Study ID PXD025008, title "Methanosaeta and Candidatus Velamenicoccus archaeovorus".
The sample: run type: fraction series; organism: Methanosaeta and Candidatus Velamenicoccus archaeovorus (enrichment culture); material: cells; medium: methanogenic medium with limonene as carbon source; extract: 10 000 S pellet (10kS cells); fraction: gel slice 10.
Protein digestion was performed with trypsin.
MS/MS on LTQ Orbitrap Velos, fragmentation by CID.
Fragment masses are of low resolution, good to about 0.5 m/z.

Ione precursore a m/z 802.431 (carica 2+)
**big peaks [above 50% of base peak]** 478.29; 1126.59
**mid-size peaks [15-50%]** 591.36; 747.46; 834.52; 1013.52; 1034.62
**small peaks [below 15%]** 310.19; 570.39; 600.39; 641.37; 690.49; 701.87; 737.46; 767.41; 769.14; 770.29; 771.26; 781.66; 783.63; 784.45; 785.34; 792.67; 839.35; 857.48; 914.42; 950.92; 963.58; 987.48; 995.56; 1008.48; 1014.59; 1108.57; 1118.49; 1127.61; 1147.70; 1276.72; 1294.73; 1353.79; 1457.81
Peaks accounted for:
  478.29 y4
  570.39 b5
  591.36 y5
  641.37 b6
  690.49 y6
  747.46 y7
  770.29 b7
  771.26 b7 isotope
  834.52 y8
  839.35 b8-H2O
  857.48 b8
  914.42 b9
  963.58 y9
  995.56 b10-H2O
  1013.52 b10
  1014.59 b10 isotope
  1034.62 y10
  1108.57 b11-H2O
  1126.59 b11
  1127.61 b11 isotope
  1147.70 y11
  1294.73 b13
Call: EVVELAESGVIPAYK
ID confidence: firm
Molecular formula: C73H118N16O24; Backbone bonds with an ion: 9 of 14; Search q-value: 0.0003; Order taken from the database: E1-E4, P12-A13, Y14-K15